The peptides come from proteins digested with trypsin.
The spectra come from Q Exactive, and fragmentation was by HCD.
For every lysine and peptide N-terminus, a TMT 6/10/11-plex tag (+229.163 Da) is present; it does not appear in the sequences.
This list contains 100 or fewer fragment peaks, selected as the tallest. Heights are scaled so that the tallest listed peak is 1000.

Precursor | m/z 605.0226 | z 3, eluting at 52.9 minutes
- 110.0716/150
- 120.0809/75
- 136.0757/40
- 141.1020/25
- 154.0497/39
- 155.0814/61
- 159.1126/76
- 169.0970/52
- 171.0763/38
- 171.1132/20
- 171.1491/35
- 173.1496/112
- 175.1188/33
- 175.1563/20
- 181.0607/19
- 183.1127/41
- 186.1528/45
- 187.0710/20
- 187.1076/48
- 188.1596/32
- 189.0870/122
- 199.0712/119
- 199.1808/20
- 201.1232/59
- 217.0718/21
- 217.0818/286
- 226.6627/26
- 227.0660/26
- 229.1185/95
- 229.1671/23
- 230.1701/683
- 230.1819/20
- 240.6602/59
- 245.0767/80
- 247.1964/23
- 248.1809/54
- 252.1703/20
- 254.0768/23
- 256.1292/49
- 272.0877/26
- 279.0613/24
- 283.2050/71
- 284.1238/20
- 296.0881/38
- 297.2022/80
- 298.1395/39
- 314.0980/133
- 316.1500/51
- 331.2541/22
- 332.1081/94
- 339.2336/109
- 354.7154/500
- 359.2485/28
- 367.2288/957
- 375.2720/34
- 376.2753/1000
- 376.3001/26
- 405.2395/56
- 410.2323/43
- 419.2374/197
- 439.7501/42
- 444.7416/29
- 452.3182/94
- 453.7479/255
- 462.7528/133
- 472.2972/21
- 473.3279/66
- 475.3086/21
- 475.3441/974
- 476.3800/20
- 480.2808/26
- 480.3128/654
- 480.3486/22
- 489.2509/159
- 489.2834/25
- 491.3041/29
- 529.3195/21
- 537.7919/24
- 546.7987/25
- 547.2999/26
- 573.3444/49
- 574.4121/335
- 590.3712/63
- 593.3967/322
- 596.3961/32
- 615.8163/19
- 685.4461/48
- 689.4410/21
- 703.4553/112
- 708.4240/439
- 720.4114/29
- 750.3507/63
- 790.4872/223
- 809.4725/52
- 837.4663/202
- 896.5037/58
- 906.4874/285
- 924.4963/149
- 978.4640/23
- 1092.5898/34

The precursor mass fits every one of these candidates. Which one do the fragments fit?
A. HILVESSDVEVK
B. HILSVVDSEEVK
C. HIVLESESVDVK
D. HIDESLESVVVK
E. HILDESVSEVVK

E, peptide HILDESVSEVVK. Matches among the b and y ions: 8 for A, 7 for B, 7 for C, 8 for D and 16 for E.

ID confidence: secure, 99%
Fragment assignments:
376.2753  y1
475.3441  y2
367.2288  b1
230.1701  tag ion
480.3128  b2
354.7154  b4^2+
708.4240  b4
574.4121  y3
593.3967  b3
217.0818  internal-ES
906.4874  b6-18
453.7479  b6-18^2+
790.4872  y5
837.4663  b5
419.2374  b5^2+
110.0716  imm(H)
924.4963  b6
462.7528  b6^2+
314.0980  internal-DES-18
189.0870  internal-ES-28
199.0712  internal-ES-18
703.4553  y4
339.2336  a1
229.1185  internal-LD
332.1081  internal-DES
452.3182  a2
297.2022  b3^2+
245.0767  internal-DE
159.1126  internal-SV-28
240.6602  b2^2+
201.1232  internal-LD-28
896.5037  a6
809.4725  a5
169.0970  internal-SV-18
316.1500  internal-ESV
187.1076  internal-SV
685.4461  y4-18
410.2323  b5-18^2+
298.1395  internal-ESV-18
1092.5898  b8-18
359.2485  y1-17
480.2808  y7-17^2+
547.2999  b8-18^2+ iso1
227.0660  internal-DE-18
546.7987  b8-18^2+